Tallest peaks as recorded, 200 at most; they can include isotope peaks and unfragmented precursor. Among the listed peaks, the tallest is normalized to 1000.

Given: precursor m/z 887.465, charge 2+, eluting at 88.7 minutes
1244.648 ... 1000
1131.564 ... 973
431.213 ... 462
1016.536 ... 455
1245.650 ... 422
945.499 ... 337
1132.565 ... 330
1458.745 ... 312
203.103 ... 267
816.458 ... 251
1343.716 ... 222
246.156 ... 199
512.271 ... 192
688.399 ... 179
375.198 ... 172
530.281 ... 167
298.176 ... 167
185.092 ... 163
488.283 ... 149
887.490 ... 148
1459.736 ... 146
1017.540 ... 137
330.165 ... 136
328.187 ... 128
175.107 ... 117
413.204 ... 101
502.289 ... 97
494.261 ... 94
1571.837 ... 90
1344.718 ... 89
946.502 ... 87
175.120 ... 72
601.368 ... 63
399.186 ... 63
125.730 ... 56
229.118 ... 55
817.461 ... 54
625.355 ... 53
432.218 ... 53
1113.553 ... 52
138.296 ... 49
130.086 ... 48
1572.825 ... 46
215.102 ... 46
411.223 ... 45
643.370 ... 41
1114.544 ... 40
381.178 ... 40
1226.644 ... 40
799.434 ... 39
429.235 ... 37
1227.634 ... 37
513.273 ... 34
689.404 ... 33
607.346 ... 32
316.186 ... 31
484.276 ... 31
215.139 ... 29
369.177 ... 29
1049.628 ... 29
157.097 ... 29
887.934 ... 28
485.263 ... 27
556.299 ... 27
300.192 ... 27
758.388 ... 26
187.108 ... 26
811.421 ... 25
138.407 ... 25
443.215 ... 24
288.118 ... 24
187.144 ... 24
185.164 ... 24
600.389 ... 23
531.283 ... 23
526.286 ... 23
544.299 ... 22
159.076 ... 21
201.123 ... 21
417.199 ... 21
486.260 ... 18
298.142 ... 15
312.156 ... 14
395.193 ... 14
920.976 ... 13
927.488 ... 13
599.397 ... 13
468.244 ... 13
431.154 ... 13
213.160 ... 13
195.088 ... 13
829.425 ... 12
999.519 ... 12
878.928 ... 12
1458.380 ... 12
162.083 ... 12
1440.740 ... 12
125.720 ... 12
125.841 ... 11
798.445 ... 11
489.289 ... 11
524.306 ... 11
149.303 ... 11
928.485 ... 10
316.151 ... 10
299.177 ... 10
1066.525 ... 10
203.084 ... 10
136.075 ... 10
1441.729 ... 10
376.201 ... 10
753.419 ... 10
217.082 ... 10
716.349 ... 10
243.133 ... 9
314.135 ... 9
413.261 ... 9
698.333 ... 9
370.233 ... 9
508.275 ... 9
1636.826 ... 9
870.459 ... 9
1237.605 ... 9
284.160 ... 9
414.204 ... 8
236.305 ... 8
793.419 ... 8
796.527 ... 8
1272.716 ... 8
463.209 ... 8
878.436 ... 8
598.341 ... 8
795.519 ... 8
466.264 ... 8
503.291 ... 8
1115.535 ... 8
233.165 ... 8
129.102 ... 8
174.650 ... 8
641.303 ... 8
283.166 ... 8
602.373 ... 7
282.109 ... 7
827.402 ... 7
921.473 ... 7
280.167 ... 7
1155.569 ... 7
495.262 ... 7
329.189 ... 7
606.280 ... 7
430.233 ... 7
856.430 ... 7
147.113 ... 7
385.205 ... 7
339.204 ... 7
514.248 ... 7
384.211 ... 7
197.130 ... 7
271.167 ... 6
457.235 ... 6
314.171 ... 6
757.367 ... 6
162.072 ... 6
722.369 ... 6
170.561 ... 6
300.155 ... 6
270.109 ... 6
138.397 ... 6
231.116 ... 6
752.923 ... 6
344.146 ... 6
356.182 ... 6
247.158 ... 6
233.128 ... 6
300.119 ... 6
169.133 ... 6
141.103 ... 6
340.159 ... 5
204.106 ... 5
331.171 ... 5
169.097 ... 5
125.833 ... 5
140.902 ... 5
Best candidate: TTLDVLDAEQSLLEAR
Estimated confidence: 99%
Mods: none
Matched intensity: 82%
Bonds covered: 14 of 15
Source protein: Type I secretion outer membrane protein, TolC family (Pden_2727, A1B5L7)
Peak identities: 1244.648 y11 | 1131.564 y10 | 431.213 b4 | 1016.536 y9 | 1245.650 y11 iso1 | 945.499 y8 | 1132.565 y10 iso1 | 1458.745 y13 | 203.103 b2 | 816.458 y7 | 1343.716 y12 | 246.156 y2 | 512.271 b5-H2O | 688.399 y6 | 375.198 y3 | 530.281 b5 | 298.176 b3-H2O | 185.092 b2-H2O | 488.283 y4 | 1017.540 y9 iso1 | 330.165 int(TLD) | 328.187 int(LDV) | 175.107 a2 | 413.204 b4-H2O | 502.289 a5 | 1571.837 y14 | 1344.718 y12 iso1 | 946.502 y8 iso1 | 175.120 y1 | 601.368 y5 | 229.118 int(LD) | 817.461 y7 iso1 | 625.355 b6-H2O | 432.218 b4 iso1 | 1113.553 y10-H2O | 215.102 int(DV) | 643.370 b6 | 1226.644 y11-H2O | 799.434 y7-NH3 | 429.235 int(TLDV) | 513.273 b5-H2O iso1 | 689.404 y6 iso1 | 316.186 b3 | 215.139 int(TL) | 758.388 b7 | 187.108 int(DV-CO) | 811.421 b8-H2O | 443.215 int(DVLD) | 187.144 int(TL-CO) | 185.164 int(VL-CO) | 531.283 b5 iso1 | 201.123 int(SL) | 312.156 int(TLD-H2O) | 927.488 y8-H2O | 213.160 int(VL) | 829.425 b8 | 999.519 y9-NH3 | 1440.740 y13-H2O | 798.445 y7-H2O | 489.289 y4 iso1 | 928.485 y8-H2O iso1 | 299.177 b3-H2O iso1 | 376.201 y3 iso1 | 243.133 int(LE) | 414.204 b4-H2O iso1 | 503.291 a5 iso1 | 602.373 y5 iso1 | 329.189 int(LDV) iso1 | 197.130 int(TL-H2O) | 314.171 int(LEA) | 300.155 int(LDA) | 247.158 y2 iso1 | 204.106 b2 iso1 | 331.171 int(TLD) iso1

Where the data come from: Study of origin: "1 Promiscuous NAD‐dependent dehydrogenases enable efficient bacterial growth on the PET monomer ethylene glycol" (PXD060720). Derived from Paracoccus denitrificans SD1. Sample details: material: cells. The protein sample was treated with trypsin for digestion. Fragment spectra were generated by HCD and measured on Orbitrap Exploris 480.